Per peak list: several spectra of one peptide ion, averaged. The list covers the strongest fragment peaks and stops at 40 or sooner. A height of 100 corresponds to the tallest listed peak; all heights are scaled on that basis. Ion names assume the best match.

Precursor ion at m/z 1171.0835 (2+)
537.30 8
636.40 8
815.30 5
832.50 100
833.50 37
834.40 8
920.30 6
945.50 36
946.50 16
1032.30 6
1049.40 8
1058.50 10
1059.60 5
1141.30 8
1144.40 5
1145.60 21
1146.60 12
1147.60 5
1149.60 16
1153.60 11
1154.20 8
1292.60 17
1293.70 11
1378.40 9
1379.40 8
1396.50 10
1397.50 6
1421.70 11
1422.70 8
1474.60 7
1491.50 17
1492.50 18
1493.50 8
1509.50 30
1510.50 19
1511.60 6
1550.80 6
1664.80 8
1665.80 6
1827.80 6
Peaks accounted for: 537.30 (y_4); 636.40 (y_5); 832.50 (y_7); 945.50 (y_8); 1058.50 (y_9); 1145.60 (y_10); 1292.60 (y_11); 1421.70 (y_12); 1550.80 (y_13); 1664.80 (y_14); 1827.80 (y_15); 920.30 (b_8); 1049.40 (b_9); 1396.50 (b_12); 1509.50 (b_13); 815.30 (y_7-17); 1032.30 (b_9-17); 1378.40 (b_12-18); 1491.50 (b_13-18); 1492.50 (b_13-17); 833.50 (y_7 iso1); 946.50 (y_8 iso1); 1059.60 (y_9 iso1); 1146.60 (y_10 iso1); 1293.70 (y_11 iso1); 1397.50 (b_12 iso1); 1422.70 (y_12 iso1); 1493.50 (b_13-17 iso1); 1510.50 (b_13 iso1); 1665.80 (y_14 iso1)
Proposed sequence: PTEGEYNEEFSLLPVVNYLK
Probability: 99%
Alternatives: none in contention
Mods: none | Elemental formula: C108H161N23O35 | Backbone bonds with an ion: 11 of 19

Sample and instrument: Sampled organism(s): Escherichia coli. The fragments were produced by CID. MS2 resolution: low (0.5 m/z tolerance).